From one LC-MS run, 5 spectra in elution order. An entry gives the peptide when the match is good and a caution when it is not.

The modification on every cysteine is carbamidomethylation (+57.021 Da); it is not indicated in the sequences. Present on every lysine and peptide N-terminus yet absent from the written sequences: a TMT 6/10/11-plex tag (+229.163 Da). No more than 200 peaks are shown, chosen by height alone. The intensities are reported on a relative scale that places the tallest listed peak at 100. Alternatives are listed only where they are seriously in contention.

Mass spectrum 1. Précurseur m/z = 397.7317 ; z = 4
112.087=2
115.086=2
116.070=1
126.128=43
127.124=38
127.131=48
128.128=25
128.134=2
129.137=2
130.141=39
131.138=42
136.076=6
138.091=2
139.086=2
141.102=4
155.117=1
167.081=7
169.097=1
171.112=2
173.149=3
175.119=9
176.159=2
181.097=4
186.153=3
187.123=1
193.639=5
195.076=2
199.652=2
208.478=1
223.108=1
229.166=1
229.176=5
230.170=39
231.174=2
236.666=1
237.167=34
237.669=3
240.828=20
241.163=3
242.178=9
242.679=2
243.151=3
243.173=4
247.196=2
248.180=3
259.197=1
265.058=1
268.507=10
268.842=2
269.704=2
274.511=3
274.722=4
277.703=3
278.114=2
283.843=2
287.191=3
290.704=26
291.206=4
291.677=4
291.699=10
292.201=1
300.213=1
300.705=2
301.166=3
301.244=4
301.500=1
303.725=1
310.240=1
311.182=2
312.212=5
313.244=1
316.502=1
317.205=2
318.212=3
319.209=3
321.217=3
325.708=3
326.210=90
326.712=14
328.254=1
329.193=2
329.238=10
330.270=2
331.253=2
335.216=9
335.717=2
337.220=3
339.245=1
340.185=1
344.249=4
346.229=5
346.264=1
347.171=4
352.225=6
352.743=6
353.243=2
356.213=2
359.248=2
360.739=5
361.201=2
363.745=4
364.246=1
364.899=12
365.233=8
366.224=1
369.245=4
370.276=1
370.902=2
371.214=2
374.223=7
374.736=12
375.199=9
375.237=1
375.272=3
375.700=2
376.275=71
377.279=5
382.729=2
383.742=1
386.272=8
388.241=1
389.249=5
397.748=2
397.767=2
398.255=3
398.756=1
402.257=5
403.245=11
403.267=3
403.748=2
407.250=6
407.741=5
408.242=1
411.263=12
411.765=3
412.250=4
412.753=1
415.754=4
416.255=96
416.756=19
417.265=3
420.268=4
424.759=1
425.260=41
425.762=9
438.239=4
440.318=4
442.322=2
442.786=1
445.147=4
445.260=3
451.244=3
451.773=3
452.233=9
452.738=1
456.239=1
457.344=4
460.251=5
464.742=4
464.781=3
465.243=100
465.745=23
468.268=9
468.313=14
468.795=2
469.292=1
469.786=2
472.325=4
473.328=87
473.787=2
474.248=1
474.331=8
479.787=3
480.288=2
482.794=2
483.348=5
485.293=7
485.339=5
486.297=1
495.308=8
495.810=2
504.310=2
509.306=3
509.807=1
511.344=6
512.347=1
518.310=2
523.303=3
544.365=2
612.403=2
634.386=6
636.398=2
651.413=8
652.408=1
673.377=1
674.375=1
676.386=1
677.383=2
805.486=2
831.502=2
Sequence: RVPS(+79.97)PTPAPK
How sure: high, 98%
Modified residues: phosphorylation on S4
Precursor error: +1.6 ppm
Backbone bonds with an ion: 8 of 9
Protein: Serine/arginine repetitive matrix protein 2 (SRRM2, Q9UQ35)
Location: 2578-2587
Stretches of unproven order: P5-T6
Peak identities: immonium R-NH3 112.09, tag reporter 126.13, tag reporter 127.12, tag reporter 127.13, tag reporter 128.13, tag reporter 128.13, tag reporter 129.14, tag reporter 130.14, tag reporter 131.14, PA-CO internal 141.10, PA internal 169.10, b(1)(2+) 193.64, tag ion 230.17, tag ion iso1 231.17, y(2)(2+) 237.17, y(2)(2+) iso1 237.67, b(2)(2+) 243.17, PS(+79.97) internal 265.06, b(3)(2+) 291.70, b(3)(2+) iso1 292.20, b(4)-H3PO4(2+) 326.21, b(4)-H3PO4(2+) iso1 326.71, y(1)-NH3 359.25, b(5)-H3PO4(2+) 374.74, b(4)(2+) 375.20, b(5)-H3PO4(2+) iso1 375.24, b(4)(2+) iso1 375.70, y(1) 376.28, y(1) iso1 377.28, b(1) 386.27, b(6)-H3PO4(2+) 425.26, b(6)-H3PO4(2+) iso1 425.76, a(2) 457.34, b(6)-H2O(2+) 465.24, b(6)-H2O(2+) iso1 465.75, b(2)-NH3 468.31, y(2) 473.33, b(7)-H3PO4(2+) 473.79, b(6)(2+) 474.25, y(2) iso1 474.33, b(2) 485.34, b(8)-H3PO4(2+) 509.31, b(8)-H3PO4(2+) iso1 509.81, y(3) 544.37, b(4)-H3PO4 651.41

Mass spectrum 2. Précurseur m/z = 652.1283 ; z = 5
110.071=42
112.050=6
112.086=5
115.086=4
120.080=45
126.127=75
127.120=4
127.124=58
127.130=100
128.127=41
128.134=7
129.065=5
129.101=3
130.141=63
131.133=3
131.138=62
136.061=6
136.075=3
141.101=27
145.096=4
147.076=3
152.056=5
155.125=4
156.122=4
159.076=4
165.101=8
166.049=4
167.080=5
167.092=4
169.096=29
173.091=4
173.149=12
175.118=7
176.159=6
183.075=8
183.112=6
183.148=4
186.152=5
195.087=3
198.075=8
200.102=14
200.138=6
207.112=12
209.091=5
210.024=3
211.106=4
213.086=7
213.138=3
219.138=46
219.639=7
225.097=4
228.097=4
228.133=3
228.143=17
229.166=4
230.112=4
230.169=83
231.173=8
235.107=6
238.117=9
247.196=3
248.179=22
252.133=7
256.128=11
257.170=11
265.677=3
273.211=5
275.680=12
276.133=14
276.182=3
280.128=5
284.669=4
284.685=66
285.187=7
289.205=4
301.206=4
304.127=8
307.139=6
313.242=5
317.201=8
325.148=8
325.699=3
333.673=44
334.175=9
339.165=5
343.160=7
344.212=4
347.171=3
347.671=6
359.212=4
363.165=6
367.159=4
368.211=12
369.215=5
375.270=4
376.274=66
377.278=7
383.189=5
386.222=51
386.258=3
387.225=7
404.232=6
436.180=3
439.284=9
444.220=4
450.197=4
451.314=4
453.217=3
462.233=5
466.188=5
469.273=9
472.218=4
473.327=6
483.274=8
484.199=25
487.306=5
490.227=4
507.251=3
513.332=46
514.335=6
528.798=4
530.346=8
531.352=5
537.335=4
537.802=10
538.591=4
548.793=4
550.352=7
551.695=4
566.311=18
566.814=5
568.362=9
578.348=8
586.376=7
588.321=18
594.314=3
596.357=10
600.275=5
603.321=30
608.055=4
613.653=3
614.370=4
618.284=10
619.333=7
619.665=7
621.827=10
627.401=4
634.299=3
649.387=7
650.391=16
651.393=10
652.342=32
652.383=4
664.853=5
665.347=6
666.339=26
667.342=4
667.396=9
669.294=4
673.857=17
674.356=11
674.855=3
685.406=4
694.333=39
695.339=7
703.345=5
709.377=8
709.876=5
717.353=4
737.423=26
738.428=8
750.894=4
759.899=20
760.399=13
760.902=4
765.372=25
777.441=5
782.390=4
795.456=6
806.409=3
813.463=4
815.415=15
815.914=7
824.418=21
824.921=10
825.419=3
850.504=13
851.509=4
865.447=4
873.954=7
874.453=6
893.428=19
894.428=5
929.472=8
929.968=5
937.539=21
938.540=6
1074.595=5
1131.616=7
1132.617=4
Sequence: SS(+79.97)PIAQPASSFQVETASQGHSISHHK
How sure: high, 98%
Modified residues: phosphorylation on S2
Precursor error: -0.9 ppm
Backbone bonds with an ion: 18 of 25
Protein: 5'-3' exoribonuclease 1 (XRN1, Q8IZH2)
Location: 1656-1681
Stretches of unproven order: P3-I4, P7-Q12, S17-Q18
Peak identities: immonium H 110.07, immonium F 120.08, tag reporter 126.13, tag reporter 127.12, tag reporter 127.12, tag reporter 127.13, tag reporter 128.13, tag reporter 128.13, tag reporter 130.14, tag reporter 131.13, tag reporter 131.14, PA-CO internal 141.10, TA-CO internal 145.10, AS internal 159.08, GH-CO internal 167.09, PA internal 169.10, TA internal 173.09, GH internal 195.09, AQ internal 200.10, QV-CO internal 200.14, SF-CO internal 207.11, HS internal 225.10, QV internal 228.13, tag ion 230.17, tag ion iso1 231.17, SF internal 235.11, PAS-H2O internal 238.12, PAS internal 256.13, y(2)(2+) 257.17, FQ internal 276.13, a(1) 289.21, b(1) 317.20, y(3)(2+) 325.70, PASS internal 343.16, SFQ internal 363.17, y(1) 376.27, y(1) iso1 377.28, b(2)-H3PO4 386.22, b(2)-H3PO4 iso1 387.23, SSFQ internal 450.20, SFQV internal 462.23, b(2)-H2O 466.19, y(6)(2+) 469.27, b(3)-H3PO4 483.27, b(2) 484.20, PASSF internal 490.23, y(2) 513.33, y(2) iso1 514.34, y(7)-H2O(2+) 528.80, y(7)(2+) 537.80, y(8)(2+) 566.31, y(8)(2+) iso1 566.81, b(4)-H3PO4 596.36, PASSFQ internal 618.28, y(9)-NH3(2+) 621.83, y(3) 650.39, y(3) iso1 651.39, y(10)-H2O(2+) 664.85, y(10)-NH3(2+) 665.35, a(4) 666.34, a(4) iso1 667.34, b(5)-H3PO4 667.40, y(10)(2+) 673.86, y(10)(2+) iso1 674.36, y(10)(2+) iso2 674.86, b(4) 694.33, b(4) iso1 695.34, y(11)(2+) 709.38, y(11)(2+) iso1 709.88, y(4) 737.42, y(4) iso1 738.43, y(12)-H2O(2+) 750.89, y(12)(2+) 759.90, y(12)(2+) iso1 760.40, y(12)(2+) iso2 760.90, b(5) 765.37, b(6)-H3PO4 795.46, y(13)-H2O(2+) 815.42, y(13)-H2O(2+) iso1 815.91, y(13)(2+) 824.42, y(13)(2+) iso1 824.92, y(13)(2+) iso2 825.42, y(5) 850.50, y(5) iso1 851.51, y(14)-NH3(2+) 865.45, y(14)(2+) 873.95, y(14)(2+) iso1 874.45, b(6) 893.43, b(6) iso1 894.43, y(15)-NH3(2+) 929.47, y(15)-NH3(2+) iso1 929.97, y(6) 937.54, y(6) iso1 938.54, y(7) 1074.60, y(8) 1131.62, y(8) iso1 1132.62

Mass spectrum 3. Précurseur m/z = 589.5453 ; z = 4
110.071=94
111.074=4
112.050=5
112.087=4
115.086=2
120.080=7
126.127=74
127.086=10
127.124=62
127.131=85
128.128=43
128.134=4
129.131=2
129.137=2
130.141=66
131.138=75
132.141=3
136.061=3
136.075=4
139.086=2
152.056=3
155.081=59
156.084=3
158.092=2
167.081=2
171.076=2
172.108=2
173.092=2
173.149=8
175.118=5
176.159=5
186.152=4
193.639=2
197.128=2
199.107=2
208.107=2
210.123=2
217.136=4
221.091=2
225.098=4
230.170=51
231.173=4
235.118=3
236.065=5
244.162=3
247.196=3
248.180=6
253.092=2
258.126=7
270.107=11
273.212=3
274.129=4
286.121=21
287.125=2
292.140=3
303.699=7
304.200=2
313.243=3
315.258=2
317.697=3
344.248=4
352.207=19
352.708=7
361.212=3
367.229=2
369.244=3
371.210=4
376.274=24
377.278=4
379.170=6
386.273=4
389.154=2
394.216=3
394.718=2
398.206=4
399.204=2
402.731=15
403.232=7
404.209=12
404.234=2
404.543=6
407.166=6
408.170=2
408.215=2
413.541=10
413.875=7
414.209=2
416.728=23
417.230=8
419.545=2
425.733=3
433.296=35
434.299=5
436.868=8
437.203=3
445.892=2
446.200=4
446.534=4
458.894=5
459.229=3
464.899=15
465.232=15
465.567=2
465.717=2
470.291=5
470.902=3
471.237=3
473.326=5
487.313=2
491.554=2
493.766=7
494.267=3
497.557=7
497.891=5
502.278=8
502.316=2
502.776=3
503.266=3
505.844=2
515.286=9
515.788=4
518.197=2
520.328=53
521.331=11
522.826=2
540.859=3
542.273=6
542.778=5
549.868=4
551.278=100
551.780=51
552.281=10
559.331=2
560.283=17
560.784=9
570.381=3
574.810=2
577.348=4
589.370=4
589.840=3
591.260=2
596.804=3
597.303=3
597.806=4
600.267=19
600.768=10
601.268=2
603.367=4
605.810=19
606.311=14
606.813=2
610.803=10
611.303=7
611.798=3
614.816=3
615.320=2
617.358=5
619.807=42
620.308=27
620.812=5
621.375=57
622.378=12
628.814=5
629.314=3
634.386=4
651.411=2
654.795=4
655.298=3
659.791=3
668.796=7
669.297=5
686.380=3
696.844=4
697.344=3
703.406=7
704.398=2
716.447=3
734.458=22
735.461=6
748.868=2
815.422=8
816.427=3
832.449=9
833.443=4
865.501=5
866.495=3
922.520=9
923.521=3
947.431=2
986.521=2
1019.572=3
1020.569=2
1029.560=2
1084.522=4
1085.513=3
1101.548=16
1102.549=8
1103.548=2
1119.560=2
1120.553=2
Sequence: RTFS(+79.97)EPGDHPGMLTSGK
How sure: high, 99%
Modified residues: phosphorylation on S4
Precursor error: +1.1 ppm
Backbone bonds with an ion: 13 of 16
Protein: Uridine-cytidine kinase 1 (UCK1, Q9HA47)
Location: 250-266
Stretches of unproven order: S4-E5, P6-D8
Peak identities: immonium H 110.07, immonium H iso1 111.07, immonium R-NH3 112.09, immonium F 120.08, tag reporter 126.13, PG-CO internal 127.09, tag reporter 127.12, tag reporter 127.13, tag reporter 128.13, tag reporter 128.13, tag reporter 129.13, tag reporter 129.14, tag reporter 130.14, tag reporter 131.14, tag reporter iso1 132.14, PG internal 155.08, PG internal iso1 156.08, b(1)(2+) 193.64, DH-CO internal 225.10, tag ion 230.17, tag ion iso1 231.17, HP internal 235.12, b(2)(2+) 244.16, DH internal 253.09, PGD internal 270.11, PGM internal 286.12, PGM internal iso1 287.13, HPG internal 292.14, b(3)(2+) 317.70, b(4)-H3PO4(2+) 352.21, b(4)-H3PO4(2+) iso1 352.71, y(1) 376.27, y(1) iso1 377.28, b(1) 386.27, PGML internal 399.20, PGDH internal 407.17, PGDH internal iso1 408.17, b(5)-H3PO4(2+) 416.73, b(5)-H3PO4(2+) iso1 417.23, y(2) 433.30, y(2) iso1 434.30, b(9)(3+) 446.20, b(9)(3+) iso1 446.53, b(5)(2+) 465.72, b(2)-NH3 470.29, b(2) 487.31, b(7)-H3PO4(2+) 493.77, b(7)-H3PO4(2+) iso1 494.27, b(11)(3+) 497.56, b(11)(3+) iso1 497.89, y(3)-H2O 502.32, y(3) 520.33, y(3) iso1 521.33, b(8)-H3PO4(2+) 551.28, b(8)-H3PO4(2+) iso1 551.78, b(8)-H3PO4(2+) iso2 552.28, b(8)-H2O(2+) 591.26, b(8)(2+) 600.27, b(8)(2+) iso1 600.77, b(8)(2+) iso2 601.27, y(4)-H2O 603.37, b(3)-NH3 617.36, b(9)-H3PO4(2+) 619.81, b(9)-H3PO4(2+) iso1 620.31, b(9)-H3PO4(2+) iso2 620.81, y(4) 621.38, y(4) iso1 622.38, b(3) 634.39, b(9)-H2O(2+) 659.79, b(9)(2+) 668.80, b(9)(2+) iso1 669.30, b(11)-H3PO4(2+) 696.84, b(11)-H3PO4(2+) iso1 697.34, b(4)-H3PO4 703.41, y(5)-H2O 716.45, y(5) 734.46, y(5) iso1 735.46, b(5)-H3PO4 832.45, y(6) 865.50, y(7) 922.52, y(7) iso1 923.52, b(7)-H3PO4 986.52, y(8) 1019.57, y(8) iso1 1020.57, b(8)-H3PO4 1101.55, b(8)-H3PO4 iso1 1102.55, b(8)-H3PO4 iso2 1103.55

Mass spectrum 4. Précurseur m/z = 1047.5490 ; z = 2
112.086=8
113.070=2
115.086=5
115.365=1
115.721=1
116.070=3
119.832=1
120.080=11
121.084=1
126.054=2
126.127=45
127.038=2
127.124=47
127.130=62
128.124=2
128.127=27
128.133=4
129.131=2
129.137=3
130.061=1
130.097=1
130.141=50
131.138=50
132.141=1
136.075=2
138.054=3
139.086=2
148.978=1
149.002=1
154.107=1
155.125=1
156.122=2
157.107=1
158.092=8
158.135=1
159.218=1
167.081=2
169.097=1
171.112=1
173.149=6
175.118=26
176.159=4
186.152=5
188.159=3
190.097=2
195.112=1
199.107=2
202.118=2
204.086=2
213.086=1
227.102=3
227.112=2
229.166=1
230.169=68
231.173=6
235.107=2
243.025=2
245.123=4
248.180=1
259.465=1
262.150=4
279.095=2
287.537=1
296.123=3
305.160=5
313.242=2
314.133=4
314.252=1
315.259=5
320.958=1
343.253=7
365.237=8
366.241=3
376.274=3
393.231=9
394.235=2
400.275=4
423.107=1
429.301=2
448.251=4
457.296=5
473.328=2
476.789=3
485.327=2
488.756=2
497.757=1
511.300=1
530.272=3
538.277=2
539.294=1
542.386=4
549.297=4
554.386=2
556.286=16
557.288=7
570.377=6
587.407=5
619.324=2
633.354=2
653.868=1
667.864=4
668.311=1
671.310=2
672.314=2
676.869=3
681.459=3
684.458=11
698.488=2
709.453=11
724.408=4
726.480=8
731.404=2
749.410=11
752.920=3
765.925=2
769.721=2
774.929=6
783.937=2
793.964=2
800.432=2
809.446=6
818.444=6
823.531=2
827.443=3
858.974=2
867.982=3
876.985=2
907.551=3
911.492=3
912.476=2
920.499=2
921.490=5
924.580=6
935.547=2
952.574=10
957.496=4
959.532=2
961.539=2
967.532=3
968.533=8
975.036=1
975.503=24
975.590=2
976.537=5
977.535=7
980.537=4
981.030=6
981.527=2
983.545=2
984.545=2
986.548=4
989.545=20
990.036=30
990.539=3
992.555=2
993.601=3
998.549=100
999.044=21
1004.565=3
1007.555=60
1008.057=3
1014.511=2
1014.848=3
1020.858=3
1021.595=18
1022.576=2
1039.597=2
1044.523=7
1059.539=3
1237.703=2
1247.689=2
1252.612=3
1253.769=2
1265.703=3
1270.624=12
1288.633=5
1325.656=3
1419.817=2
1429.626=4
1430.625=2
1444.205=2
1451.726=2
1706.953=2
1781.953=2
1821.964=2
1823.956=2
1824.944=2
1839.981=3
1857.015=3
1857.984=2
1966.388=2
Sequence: LGGLRPES(+79.97)PESLTSVSR
How sure: fairly high, 85%
Modified residues: phosphorylation on S8
Precursor error: +5.4 ppm
Backbone bonds with an ion: 13 of 16
Protein: Coiled-coil domain-containing protein 86 (CCDC86, Q9H6F5)
Location: 11-27
Stretches of unproven order: P9-E10, S11-L12, S14-V15
Peak identities: immonium R-NH3 112.09, tag reporter 126.13, tag reporter 127.12, tag reporter 127.13, tag reporter 128.12, tag reporter 128.13, tag reporter 128.13, tag reporter 129.13, tag reporter 129.14, tag reporter 130.14, tag reporter 131.14, tag reporter iso1 132.14, y(1)-H2O 157.11, y(1)-NH3 158.09, GL internal 171.11, y(1) 175.12, PE-CO internal 199.11, PE internal 227.10, tag ion 230.17, tag ion iso1 231.17, y(2)-NH3 245.12, y(2) 262.15, PES-H2O internal 296.12, PES internal 314.13, a(1) 315.26, b(1) 343.25, b(2) 400.28, a(3) 429.30, y(4) 448.25, b(3) 457.30, b(8)-H3PO4(2+) 511.30, a(4) 542.39, y(5) 549.30, b(4) 570.38, b(11)-H3PO4(2+) 667.86, a(5) 698.49, b(5)-NH3 709.45, b(12)-H3PO4(2+) 724.41, b(5) 726.48, y(7)-H2O 731.40, y(7) 749.41, b(13)-H3PO4(2+) 774.93, b(14)-H3PO4(2+) 818.44, b(6) 823.53, b(15)-H3PO4(2+) 867.98, b(16)-H3PO4(2+) 911.49, a(7) 924.58, b(7)-NH3 935.55, b(7) 952.57, y(9)-H2O 957.50, y(9) 975.50, precursor-H3PO4(2+) 998.55, precursor-H3PO4(2+) iso1 999.04, b(8)-H3PO4 1021.60, y(10)-H3PO4 1044.52, b(10)-H3PO4 1247.69, y(12)-H3PO4 1270.62

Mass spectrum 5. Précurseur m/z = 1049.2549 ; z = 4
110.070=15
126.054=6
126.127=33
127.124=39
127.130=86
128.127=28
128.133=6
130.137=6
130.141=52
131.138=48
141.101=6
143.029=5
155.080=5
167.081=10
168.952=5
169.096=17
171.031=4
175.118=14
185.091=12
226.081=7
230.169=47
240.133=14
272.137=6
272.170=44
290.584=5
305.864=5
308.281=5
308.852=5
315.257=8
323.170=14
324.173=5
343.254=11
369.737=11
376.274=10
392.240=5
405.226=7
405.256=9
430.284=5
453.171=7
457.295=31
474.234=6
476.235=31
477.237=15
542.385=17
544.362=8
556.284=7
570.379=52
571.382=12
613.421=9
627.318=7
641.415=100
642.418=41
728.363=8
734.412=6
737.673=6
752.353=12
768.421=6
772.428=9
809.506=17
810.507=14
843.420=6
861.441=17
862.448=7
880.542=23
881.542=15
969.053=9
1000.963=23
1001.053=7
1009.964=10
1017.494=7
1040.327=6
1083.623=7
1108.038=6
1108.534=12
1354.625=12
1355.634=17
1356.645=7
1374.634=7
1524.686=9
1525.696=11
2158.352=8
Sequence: LNLAPAATTSNEPSGNNPPTHLSLDPTNAENTASQS(+79.97)PR
How sure: medium, 80%
Other candidates: LNLAPAATTSNEPSGNNPPTHLSLDPTNAENTAS(+79.97)QSPR - very low, 10%
Protein: Death domain-associated protein 6 (DAXX, Q9UER7)
Location: 143-180
Peak identities for the first candidate: immonium H 110.07, tag reporter 126.13, tag reporter 127.12, tag reporter 127.13, tag reporter 128.13, tag reporter 128.13, tag reporter 130.14, tag reporter 130.14, tag reporter 131.14, AP-CO internal 141.10, PS-H2O internal 167.08, AP internal 169.10, y(1) 175.12, PS internal 185.09, tag ion 230.17, APA internal 240.13, y(2) 272.17, a(1) 315.26, b(1) 343.25, b(2) 457.30, a(3) 542.39, y(5)-H3PO4 556.28, b(3) 570.38, b(3) iso1 571.38, a(4) 613.42, y(6)-H3PO4 627.32, b(4) 641.42, b(4) iso1 642.42, y(7)-H3PO4 728.36, b(6) 809.51, b(6) iso1 810.51, b(7) 880.54, b(7) iso1 881.54, y(21)-H3PO4(2+) 1108.04, y(21)-H3PO4(2+) iso1 1108.53, y(13)-H3PO4 1354.63, y(13)-H3PO4 iso1 1355.63, y(13)-H3PO4 iso2 1356.65

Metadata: Sampled organism(s): Homo sapiens. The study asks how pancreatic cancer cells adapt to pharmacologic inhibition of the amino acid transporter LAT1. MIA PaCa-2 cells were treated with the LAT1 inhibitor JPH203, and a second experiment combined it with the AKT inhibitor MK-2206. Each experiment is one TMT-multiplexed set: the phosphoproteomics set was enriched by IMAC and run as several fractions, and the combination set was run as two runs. Proteins were subjected to digestion with trypsin. Source instrument: Q Exactive.